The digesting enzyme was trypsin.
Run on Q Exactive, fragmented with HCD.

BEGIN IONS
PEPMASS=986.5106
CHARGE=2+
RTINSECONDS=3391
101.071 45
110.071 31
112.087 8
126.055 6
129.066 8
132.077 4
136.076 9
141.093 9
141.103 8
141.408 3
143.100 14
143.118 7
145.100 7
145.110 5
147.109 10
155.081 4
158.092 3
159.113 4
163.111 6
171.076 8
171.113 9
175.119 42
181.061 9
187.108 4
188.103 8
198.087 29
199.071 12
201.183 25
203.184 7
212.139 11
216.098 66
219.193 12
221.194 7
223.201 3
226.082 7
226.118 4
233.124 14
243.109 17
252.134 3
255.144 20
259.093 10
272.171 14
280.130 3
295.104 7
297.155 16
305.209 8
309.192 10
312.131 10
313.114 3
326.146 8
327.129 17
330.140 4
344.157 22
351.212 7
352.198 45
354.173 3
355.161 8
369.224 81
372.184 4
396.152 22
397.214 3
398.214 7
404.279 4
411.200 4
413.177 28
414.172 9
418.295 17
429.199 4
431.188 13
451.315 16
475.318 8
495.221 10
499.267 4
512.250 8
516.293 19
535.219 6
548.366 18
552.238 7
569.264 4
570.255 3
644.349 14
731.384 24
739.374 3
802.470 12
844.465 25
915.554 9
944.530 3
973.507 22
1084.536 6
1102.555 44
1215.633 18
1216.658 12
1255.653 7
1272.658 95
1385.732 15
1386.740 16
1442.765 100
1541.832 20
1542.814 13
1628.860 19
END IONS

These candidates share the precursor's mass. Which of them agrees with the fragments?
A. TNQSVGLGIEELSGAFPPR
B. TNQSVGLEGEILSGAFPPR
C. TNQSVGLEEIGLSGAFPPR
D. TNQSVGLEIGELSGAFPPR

It's A: TNQSVGLGIEELSGAFPPR. How many b and y ions does each candidate match? 18 for A, 15 for B, 15 for C and 16 for D.

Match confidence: 99%
Annotated peaks:
y1	175.119
y2	272.171
y3	369.224
y4	516.293
y6	644.349
y7	731.384
y8	844.465
y9	973.507
y10	1102.555
y11	1215.633
y12	1272.658
y13	1385.732
y14	1442.765
y15	1541.832
y16	1628.860
b2	216.098
b3	344.157
b4	431.188
y1-NH3	158.092
y2-NH3	255.144
y3-H2O	351.212
y3-NH3	352.198
y4-NH3	499.267
y10-H2O	1084.536
b2-H2O	198.087
b2-NH3	199.071
b3-H2O	326.146
b3-NH3	327.129
b4-H2O	413.177
b5-H2O	512.250
b6-H2O	569.264
b6-NH3	570.255
b8-H2O	739.374
a2	188.103
internal GA	129.066
internal GL-CO	143.118
internal SV-CO	159.113
internal GL	171.113
internal SV	187.108
internal NQ	243.109
internal EE	259.093
internal NQS-H2O	312.131
internal NQS	330.140
internal GIEE	429.199
immonium Q	101.071
immonium R-NH3	112.087
y13 iso1	1386.740